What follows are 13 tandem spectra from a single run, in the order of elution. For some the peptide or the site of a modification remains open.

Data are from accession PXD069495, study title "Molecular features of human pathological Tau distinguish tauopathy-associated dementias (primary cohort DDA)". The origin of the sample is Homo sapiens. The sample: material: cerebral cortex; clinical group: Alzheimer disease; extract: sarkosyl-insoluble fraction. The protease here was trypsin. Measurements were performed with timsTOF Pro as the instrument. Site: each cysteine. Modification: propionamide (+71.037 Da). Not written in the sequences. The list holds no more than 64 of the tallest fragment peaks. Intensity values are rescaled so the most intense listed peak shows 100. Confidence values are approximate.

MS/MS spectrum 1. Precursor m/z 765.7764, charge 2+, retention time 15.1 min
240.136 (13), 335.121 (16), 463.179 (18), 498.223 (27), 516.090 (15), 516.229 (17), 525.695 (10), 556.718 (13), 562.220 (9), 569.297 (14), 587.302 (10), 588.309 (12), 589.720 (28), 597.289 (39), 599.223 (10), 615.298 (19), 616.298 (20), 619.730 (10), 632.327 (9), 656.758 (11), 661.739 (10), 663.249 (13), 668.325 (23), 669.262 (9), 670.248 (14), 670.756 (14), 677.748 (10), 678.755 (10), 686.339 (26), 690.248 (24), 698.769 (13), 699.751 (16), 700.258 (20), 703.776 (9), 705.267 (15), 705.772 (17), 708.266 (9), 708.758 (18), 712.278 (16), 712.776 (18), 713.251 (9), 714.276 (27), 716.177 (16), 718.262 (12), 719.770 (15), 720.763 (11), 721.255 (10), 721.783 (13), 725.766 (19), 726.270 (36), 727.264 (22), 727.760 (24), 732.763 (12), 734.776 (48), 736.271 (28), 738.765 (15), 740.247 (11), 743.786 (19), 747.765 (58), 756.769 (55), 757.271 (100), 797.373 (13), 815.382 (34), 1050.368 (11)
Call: unknown

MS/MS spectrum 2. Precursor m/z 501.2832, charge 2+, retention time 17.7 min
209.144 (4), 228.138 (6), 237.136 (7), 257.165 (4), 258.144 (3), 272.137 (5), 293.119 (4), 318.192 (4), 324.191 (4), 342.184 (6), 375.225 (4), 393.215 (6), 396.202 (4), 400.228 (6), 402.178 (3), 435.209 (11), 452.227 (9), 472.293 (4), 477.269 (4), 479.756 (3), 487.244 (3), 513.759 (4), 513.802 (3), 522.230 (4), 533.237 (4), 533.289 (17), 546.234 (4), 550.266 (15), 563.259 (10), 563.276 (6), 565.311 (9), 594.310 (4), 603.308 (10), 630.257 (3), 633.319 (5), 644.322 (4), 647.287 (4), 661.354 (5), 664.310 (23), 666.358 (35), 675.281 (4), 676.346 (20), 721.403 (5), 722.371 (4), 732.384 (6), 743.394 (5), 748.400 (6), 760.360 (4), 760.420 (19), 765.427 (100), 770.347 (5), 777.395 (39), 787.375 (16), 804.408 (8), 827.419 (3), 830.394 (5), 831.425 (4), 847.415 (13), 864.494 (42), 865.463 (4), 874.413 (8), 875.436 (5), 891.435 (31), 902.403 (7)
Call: HVVTLYNR
Match confidence: 99%
Chemical formula: C45H72N14O12
Error: +6.4 ppm
From protein: Glycogen phosphorylase, brain form (PYGB, P11216)
Peak labels:
237.14 b2
272.14 y2-NH3
318.19 b3-H2O
452.23 y3
477.27 int(VTLY)
565.31 y4
666.36 y5
748.40 y6-NH3
765.43 y6
864.49 y7

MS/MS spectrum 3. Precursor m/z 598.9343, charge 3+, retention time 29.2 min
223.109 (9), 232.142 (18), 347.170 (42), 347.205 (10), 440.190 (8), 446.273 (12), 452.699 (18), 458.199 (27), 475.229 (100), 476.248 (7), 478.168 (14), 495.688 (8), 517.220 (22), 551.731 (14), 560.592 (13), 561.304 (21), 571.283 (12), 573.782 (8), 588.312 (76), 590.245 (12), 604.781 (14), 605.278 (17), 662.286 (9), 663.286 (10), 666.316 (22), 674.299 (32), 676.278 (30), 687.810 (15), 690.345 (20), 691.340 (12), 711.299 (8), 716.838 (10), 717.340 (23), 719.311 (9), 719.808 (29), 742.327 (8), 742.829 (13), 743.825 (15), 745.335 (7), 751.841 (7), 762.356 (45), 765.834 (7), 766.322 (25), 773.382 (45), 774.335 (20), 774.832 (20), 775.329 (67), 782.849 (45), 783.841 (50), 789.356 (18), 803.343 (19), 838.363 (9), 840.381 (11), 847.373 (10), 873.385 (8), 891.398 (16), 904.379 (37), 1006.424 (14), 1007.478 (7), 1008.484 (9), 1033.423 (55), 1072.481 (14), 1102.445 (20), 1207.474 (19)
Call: TECRDIDECLQN[Deamidated]GR
Match confidence: 98%
Chemical formula: C69H115N23O29S2
Error: +7.7 ppm
From protein: Fibrillin-1 (FBN1, P35555)
Peak labels:
232.14 y2
347.17 y3
452.70 b7++
458.20 y4-NH3
475.23 y4
517.22 b8++
571.28 y5-NH3
588.31 y5
676.28 b5
745.34 y6-NH3
762.36 y6
774.34 y12-NH3++
774.83 y12-NH3++ isotope
782.85 y12++
789.36 b6
838.36 y13-H2O++
847.37 y13++
873.39 y7-H2O
891.40 y7
904.38 b7
1006.42 y8
1033.42 b8
1207.47 b9

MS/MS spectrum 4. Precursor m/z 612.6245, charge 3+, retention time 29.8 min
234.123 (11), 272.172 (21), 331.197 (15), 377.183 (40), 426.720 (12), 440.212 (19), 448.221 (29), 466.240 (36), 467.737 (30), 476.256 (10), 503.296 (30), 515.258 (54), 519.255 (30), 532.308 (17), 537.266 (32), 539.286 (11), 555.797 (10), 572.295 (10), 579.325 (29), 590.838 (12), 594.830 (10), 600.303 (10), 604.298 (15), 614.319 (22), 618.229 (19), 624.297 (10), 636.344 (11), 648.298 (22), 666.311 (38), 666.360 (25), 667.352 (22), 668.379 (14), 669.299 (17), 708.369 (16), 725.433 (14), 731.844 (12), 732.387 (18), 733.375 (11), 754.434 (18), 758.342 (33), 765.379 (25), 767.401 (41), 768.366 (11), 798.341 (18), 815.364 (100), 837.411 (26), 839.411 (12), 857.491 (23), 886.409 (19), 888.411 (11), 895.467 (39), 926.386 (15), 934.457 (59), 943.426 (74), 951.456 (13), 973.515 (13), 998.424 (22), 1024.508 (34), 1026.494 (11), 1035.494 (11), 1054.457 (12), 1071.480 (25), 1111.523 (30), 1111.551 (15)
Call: EPPAAAEVQGAGNENEPR
Match confidence: 99%
Chemical formula: C75H118N24O30
Error: +3.9 ppm
From protein: Na(+)/H(+) exchange regulatory cofactor NHE-RF1 (NHERF1, O14745)
Peak labels:
272.17 y2
377.18 b4-H2O
440.21 int(PAAAE)
448.22 b5-H2O
515.26 y4
519.26 b6-H2O
537.27 b6
539.29 int(PAAAEV)
648.30 b7-H2O
666.31 b7
758.34 y6
765.38 b8
798.34 y7-NH3
815.36 y7
886.41 y8
926.39 y9-NH3
943.43 y9
1054.46 y10-NH3
1071.48 y10

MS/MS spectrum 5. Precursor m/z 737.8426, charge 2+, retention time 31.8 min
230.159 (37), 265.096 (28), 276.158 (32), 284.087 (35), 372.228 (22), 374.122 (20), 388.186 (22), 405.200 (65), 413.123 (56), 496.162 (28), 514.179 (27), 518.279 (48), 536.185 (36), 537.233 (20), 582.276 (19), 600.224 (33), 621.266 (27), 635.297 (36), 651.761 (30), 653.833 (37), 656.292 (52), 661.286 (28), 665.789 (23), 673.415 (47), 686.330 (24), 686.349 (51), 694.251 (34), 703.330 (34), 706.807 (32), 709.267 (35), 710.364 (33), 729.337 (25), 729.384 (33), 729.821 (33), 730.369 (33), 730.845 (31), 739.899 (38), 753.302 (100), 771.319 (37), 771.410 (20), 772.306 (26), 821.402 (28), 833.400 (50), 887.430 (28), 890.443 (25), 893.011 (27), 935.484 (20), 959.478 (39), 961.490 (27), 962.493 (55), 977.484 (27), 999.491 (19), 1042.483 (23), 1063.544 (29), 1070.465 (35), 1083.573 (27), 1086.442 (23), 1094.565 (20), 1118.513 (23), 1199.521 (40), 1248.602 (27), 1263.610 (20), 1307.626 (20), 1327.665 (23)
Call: D[Dehydrated]ADETKEWIEEK
Match confidence: 45%
Not ruled out: DAD[Dehydrated]ETKEWIEEK (40%)
From protein: Spectrin alpha chain, non-erythrocytic 1 (SPTAN1, Q13813)
Peak labels under the best match:
276.16 y2
284.09 b3
405.20 y3
413.12 b4
496.16 b5-H2O
514.18 b5
518.28 y4
686.35 y5-H2O
729.34 prec-NH3++
753.30 b7-H2O
771.32 b7
833.40 y6
961.49 y7
1042.48 a9
1070.47 b9
1199.52 b10

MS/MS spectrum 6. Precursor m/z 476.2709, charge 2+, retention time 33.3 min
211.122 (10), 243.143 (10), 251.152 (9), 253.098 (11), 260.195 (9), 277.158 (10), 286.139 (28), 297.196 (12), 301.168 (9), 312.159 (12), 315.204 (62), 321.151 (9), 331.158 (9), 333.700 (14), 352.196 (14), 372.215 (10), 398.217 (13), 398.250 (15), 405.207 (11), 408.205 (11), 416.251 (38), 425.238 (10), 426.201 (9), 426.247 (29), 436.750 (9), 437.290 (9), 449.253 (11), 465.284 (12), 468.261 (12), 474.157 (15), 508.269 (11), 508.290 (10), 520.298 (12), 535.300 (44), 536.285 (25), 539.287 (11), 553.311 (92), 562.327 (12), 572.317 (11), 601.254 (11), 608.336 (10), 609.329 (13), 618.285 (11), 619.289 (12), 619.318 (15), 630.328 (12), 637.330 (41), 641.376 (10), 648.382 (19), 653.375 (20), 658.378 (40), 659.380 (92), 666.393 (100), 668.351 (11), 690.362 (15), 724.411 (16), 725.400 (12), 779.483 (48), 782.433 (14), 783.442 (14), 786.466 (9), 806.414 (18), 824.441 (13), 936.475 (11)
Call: GDIIHTPAK
Match confidence: 99%
Chemical formula: C42H70N12O13
Error: +9.2 ppm
From protein: Succinate-semialdehyde dehydrogenase, mitochondrial (ALDH5A1, P51649)
Peak labels:
251.15 int(IH)
277.16 y5++
286.14 b3
315.20 y3
333.70 y6++
352.20 int(IHT)
416.25 y4
449.25 int(IHTP)
465.28 int(IIHT)
508.29 a5
535.30 y5-H2O
536.29 b5
553.31 y5
619.32 b6-H2O
637.33 b6
648.38 y6-H2O
666.39 y6
779.48 y7

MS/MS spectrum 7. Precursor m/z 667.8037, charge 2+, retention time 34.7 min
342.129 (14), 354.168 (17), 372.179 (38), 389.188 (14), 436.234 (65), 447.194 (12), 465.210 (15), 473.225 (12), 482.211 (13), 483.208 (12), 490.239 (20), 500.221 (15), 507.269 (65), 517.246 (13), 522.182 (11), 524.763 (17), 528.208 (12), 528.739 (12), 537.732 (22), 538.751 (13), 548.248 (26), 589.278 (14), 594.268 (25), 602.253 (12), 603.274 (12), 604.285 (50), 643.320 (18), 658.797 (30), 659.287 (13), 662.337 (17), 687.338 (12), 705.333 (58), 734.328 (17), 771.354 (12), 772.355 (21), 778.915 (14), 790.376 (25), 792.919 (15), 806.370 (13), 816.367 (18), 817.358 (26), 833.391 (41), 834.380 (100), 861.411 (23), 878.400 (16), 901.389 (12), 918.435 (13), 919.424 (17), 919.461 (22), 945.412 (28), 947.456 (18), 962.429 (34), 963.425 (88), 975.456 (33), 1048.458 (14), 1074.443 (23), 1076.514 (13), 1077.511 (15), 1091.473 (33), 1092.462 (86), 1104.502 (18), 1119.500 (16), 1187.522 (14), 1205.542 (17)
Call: no confident match

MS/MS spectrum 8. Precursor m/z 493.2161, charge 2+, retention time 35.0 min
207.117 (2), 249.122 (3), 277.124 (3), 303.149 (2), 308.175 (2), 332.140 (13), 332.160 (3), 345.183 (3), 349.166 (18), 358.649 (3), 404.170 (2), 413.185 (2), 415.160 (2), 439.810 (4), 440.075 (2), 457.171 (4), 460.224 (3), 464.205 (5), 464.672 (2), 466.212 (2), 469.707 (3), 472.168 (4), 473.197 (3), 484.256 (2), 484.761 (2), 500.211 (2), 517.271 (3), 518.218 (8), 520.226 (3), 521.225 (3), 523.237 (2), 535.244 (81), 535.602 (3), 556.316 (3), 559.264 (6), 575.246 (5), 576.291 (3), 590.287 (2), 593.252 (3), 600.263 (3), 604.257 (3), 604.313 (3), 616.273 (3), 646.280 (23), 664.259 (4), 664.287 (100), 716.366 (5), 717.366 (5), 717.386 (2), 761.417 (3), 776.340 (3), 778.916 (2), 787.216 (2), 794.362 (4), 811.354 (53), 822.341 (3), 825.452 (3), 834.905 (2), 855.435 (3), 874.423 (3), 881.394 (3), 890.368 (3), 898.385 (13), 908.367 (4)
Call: SSFEWCR
Match confidence: 99%
Chemical formula: C43H60N12O13S
Error: +5.4 ppm
From protein: F-box only protein 2 (FBXO2, Q9UK22)
Peak labels:
332.14 y2-NH3
349.17 y2
518.22 y3-NH3
535.24 y3
646.28 y4-H2O
664.29 y4
811.35 y5
898.39 y6

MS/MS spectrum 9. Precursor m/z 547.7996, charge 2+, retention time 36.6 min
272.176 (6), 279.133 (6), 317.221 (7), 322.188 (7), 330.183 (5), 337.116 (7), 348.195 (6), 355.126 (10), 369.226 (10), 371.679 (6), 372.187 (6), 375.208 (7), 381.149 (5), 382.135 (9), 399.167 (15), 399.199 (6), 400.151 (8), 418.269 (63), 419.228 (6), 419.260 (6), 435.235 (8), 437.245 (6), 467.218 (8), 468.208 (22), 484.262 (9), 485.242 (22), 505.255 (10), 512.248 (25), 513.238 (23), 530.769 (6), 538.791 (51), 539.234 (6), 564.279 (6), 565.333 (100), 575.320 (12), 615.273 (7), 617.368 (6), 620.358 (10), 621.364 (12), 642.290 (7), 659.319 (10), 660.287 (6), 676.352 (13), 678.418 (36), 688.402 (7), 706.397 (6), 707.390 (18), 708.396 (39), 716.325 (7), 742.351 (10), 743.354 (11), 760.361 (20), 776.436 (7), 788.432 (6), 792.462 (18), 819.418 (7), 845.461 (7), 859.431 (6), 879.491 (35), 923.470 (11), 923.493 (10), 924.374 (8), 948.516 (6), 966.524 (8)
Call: QSSNIFTVAK
Match confidence: 99%
Chemical formula: C48H79N13O16
Error: +7.2 ppm
From protein: AP-1 complex subunit beta-1 (AP1B1, Q10567)
Peak labels:
317.22 y3
399.17 b4-H2O
400.15 b4-NH3
418.27 y4
419.23 int(FTVA)
512.25 b5-H2O
538.79 prec-H2O++
565.33 y5
659.32 b6-H2O
678.42 y6
760.36 b7-H2O
792.46 y7
859.43 b8-H2O
879.49 y8
948.52 y9-H2O
966.52 y9

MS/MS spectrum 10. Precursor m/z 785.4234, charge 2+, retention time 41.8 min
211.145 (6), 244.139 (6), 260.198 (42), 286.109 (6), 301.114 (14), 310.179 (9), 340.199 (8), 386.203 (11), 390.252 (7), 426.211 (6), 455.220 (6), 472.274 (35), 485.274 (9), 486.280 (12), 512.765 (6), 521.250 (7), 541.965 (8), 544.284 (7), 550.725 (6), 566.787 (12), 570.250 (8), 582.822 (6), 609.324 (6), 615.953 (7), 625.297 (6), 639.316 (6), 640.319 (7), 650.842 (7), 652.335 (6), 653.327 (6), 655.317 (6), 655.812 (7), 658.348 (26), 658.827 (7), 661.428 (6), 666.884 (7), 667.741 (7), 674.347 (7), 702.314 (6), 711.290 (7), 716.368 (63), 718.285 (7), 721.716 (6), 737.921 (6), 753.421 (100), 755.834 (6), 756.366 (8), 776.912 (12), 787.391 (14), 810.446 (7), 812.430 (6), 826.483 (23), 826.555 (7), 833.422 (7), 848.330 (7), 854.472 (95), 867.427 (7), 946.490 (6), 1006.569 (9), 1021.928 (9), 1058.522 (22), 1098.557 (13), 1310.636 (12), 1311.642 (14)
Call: SRLQ[Deamidated]TAPVPM[Oxidation]PDLK
Match confidence: 25%
Not ruled out: SRLQ[Deamidated]TAPVP[Oxidation]MPDLK (10%)
Peak labels under the best match:
244.14 b2
260.20 y2
340.20 b3-NH3
472.27 y4
655.81 b12++
658.35 b6
716.37 y6
753.42 prec-CH4SO++
776.91 prec-NH3++
854.47 b8
1098.56 b10
1310.64 b12
1311.64 b12 isotope

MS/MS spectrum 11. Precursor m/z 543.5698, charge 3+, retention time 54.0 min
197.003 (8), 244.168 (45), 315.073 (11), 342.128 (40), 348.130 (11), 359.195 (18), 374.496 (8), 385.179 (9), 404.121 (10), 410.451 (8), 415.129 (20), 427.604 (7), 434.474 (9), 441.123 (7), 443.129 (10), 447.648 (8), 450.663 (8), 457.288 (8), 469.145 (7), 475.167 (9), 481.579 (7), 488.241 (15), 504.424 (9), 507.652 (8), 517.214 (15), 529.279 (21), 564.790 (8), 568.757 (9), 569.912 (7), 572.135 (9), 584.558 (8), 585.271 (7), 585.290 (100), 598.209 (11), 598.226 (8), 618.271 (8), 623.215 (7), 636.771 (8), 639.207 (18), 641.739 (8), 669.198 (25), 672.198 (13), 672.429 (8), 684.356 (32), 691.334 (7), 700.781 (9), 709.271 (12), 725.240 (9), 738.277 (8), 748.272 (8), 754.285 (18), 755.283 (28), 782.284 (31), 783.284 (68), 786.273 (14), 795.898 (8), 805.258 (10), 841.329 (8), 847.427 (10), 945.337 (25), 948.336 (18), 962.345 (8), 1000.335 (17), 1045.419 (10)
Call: VLCGGDIYVPEDPK with an iron(III) ion in place of three protons (+52.911 Da); the site is not settled
Match confidence: 90%
From protein: 4-trimethylaminobutyraldehyde dehydrogenase (ALDH9A1, P49189)
Peak labels:
244.17 y2
359.20 y3
488.24 y4
585.29 y5
669.20 b6
684.36 y6
754.29 a7
782.28 b7
847.43 y7
945.34 b8

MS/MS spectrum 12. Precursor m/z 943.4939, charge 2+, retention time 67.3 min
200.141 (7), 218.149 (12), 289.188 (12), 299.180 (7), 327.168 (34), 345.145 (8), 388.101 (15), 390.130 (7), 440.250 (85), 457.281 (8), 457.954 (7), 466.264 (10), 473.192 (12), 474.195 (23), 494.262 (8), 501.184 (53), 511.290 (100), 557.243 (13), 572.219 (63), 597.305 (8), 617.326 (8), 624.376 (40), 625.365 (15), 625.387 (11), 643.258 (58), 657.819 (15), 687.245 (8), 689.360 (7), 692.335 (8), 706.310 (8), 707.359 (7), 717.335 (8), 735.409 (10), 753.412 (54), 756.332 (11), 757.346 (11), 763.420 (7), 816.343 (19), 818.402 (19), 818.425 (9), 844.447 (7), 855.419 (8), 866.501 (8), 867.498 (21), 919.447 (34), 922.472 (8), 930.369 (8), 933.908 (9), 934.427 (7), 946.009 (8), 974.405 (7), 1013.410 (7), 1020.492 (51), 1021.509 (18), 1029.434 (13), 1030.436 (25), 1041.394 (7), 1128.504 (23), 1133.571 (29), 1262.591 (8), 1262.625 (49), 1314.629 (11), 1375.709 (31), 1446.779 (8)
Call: unassigned

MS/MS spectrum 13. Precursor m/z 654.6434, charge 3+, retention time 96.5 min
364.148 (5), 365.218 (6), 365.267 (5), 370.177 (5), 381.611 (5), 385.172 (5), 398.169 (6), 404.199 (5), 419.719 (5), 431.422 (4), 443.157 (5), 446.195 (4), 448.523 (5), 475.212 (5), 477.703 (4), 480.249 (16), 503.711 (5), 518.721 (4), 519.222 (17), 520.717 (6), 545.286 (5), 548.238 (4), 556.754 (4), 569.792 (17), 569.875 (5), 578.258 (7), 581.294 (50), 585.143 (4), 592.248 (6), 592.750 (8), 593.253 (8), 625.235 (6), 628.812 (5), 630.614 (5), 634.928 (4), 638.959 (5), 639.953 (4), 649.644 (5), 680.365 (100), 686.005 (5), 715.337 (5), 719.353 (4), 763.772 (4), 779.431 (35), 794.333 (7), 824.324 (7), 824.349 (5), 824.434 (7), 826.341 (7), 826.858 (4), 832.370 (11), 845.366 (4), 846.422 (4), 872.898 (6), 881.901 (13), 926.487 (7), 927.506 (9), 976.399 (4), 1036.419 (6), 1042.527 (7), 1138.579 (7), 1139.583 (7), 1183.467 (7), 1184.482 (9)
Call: SLVASLAEPDFVVTDFAK with an iron(III) ion in place of three protons (+52.911 Da); the site is not settled
Match confidence: 40%
Peak labels:
364.15 int(TDF)
365.22 y3
480.25 y4
569.79 y10++
581.29 y5
680.37 y6
779.43 y7
824.32 b8
872.90 y16-NH3++
926.49 y8
1036.42 b10
1138.58 y10
1139.58 y10 isotope
1183.47 b11